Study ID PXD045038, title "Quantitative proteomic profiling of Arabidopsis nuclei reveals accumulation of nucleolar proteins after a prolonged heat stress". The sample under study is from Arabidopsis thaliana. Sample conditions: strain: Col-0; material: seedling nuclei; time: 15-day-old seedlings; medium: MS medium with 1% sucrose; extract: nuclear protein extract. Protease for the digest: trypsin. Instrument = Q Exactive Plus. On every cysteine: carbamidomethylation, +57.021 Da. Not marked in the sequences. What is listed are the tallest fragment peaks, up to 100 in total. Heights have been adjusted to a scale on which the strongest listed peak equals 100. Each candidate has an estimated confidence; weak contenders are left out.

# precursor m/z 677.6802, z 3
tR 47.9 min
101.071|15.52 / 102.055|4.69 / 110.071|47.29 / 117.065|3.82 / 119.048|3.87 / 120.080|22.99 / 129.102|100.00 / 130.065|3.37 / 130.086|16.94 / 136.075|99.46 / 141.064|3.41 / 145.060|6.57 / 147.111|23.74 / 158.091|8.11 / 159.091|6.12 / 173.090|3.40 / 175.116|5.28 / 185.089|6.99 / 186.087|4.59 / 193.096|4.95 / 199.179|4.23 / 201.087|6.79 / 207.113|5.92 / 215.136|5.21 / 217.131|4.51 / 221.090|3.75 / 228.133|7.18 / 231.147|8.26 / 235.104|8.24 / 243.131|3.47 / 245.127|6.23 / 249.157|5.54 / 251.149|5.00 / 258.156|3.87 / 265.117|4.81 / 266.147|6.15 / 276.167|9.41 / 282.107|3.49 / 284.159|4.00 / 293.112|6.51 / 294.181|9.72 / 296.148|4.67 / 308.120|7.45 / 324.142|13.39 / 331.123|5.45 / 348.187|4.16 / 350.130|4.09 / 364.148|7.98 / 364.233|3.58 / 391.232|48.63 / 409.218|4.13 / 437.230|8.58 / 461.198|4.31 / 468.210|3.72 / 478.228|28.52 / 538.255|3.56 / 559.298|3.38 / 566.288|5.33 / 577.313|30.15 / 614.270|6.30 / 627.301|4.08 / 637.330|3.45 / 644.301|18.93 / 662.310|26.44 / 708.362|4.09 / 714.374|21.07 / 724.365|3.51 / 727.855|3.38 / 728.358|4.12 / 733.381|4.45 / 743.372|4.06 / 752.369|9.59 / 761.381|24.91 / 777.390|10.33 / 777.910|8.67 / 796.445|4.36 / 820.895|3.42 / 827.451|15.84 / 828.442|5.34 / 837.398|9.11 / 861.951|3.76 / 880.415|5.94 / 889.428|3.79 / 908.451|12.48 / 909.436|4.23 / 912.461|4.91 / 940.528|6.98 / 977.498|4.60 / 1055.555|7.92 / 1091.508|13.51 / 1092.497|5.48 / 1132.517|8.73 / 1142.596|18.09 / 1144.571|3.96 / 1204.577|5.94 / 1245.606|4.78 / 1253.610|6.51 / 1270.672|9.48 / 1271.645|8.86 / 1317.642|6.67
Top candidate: KFSDPSVQSDILHWPFK 0.99
Mods: none | Chemical formula: C96H139N23O26 | Monoisotopic mass: 2030.0262 Da | Precursor mass error: -3.6 ppm | Cleavages seen: 13 of 16 | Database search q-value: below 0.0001 | Neutral mass: 2030.019 Da | Order taken from the database: K1-F2, S3-D4, P5-S6
Interpreted peaks: 101.071 is Imm-Q, 110.071 is Imm-H, 120.080 is Imm-F, 129.102 is y1-H2O, 130.086 is y1-NH3, 147.111 is y1, 159.091 is Imm-W, 185.089 is internal PS, 207.113 is internal FS-CO, 217.131 is internal PF-CO, 228.133 is internal VQ, 235.104 is internal FS, 245.127 is internal PF, 251.149 is internal LH, 258.156 is b2-H2O, 266.147 is internal PSV-H2O, 276.167 is b2, 284.159 is internal PSV, 294.181 is y2, 296.148 is internal HW-CO, 324.142 is internal HW, 331.123 is internal QSD, 350.130 is internal FSD, 364.233 is internal ILH, 391.232 is y3, 437.230 is internal LHW, 461.198 is b4-NH3, 478.228 is b4, 559.298 is y4-H2O, 577.313 is y4, 614.270 is internal PSVQSD, 644.301 is b6-H2O, 662.310 is b6, 714.374 is y5, 727.855 is b13 2+, 728.358 is b13 2+ iso1, 733.381 is a7, 743.372 is b7-H2O, 761.381 is b7, 777.390 is y13 2+, 820.895 is b14 2+, 827.451 is y6, 889.428 is b8, 940.528 is y7, 1055.555 is y8, 1091.508 is b10, 1142.596 is y9, 1204.577 is b11, 1253.610 is y10-NH3, 1270.672 is y10, 1317.642 is b12
Probable co-eluting peptide: SGYEAYLVTHNLLISHAEAVEAYR (4+, m/z 677.34): 145.060 is b2, 175.116 is y1, 308.120 is b3, 409.218 is y3, 538.255 is y4, 637.330 is y5, 708.362 is y6